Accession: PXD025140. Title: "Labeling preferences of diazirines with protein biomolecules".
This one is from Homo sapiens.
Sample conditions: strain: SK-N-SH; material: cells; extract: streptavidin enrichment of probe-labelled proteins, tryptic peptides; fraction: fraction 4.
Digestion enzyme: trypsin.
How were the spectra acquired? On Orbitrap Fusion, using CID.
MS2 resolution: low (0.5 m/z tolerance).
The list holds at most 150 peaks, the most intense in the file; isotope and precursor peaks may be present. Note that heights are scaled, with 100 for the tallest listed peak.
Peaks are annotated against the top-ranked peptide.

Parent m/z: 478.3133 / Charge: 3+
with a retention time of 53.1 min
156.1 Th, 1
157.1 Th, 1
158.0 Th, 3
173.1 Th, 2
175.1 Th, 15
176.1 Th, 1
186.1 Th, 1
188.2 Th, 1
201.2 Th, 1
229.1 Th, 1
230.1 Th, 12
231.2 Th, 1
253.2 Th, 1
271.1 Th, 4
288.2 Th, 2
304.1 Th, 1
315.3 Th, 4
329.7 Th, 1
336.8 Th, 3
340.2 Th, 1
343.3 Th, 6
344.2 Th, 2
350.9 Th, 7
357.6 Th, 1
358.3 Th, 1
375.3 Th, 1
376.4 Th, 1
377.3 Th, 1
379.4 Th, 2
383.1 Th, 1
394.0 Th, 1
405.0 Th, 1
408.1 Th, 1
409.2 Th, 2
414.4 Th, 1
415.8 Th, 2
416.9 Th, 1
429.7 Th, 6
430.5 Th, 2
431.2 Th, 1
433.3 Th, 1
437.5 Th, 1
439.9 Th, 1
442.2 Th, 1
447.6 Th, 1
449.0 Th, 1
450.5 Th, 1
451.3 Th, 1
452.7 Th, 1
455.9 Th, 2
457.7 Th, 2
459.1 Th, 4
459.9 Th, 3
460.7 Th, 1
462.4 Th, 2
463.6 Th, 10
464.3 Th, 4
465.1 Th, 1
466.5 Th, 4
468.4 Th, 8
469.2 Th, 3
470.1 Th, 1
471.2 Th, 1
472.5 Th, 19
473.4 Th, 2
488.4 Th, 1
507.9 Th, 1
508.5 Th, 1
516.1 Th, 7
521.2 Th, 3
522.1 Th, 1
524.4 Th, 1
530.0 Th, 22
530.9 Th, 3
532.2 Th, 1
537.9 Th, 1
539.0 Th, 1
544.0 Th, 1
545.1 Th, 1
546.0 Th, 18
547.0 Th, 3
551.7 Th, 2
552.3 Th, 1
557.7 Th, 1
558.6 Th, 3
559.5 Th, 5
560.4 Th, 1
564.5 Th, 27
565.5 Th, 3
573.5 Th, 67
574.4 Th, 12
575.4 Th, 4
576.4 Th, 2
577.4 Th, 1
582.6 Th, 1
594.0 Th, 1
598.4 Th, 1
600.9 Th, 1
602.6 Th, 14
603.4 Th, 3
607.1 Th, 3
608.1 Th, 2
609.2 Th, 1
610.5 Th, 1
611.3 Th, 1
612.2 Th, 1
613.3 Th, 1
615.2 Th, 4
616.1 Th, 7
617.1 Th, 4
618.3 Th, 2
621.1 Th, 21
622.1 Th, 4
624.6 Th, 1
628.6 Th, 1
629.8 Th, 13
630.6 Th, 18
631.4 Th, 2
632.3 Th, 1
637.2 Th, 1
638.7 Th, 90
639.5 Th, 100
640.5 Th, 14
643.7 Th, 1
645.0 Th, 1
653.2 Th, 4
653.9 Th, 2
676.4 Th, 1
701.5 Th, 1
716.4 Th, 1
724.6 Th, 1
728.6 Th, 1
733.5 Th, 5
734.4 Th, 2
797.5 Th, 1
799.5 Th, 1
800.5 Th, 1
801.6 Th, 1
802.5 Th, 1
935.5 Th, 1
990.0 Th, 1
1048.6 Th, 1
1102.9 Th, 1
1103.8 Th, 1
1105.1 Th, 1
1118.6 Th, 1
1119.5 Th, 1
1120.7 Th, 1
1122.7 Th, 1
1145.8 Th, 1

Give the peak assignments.
175.1 y1, 733.5 y7, 546.0 y8++, 343.3 b1, 350.9 b2++, 429.7 b4++, 530.0 b6++, 573.5 b7++, 629.8 b8++, 271.1 y2-NH3, 564.5 b7-H2O++, 621.1 b8-H2O++, 315.3 a1, 472.5 prec-H2O+++, 734.4 y7 iso1

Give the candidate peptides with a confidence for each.
(+229.16)-IK(+229.16)GTSLSIR, high, 99%

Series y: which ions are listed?
y1, y7 and y8.

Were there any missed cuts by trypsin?
1 in total, after K2.

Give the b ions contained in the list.
b1, b2, b4, b6, b7 and b8.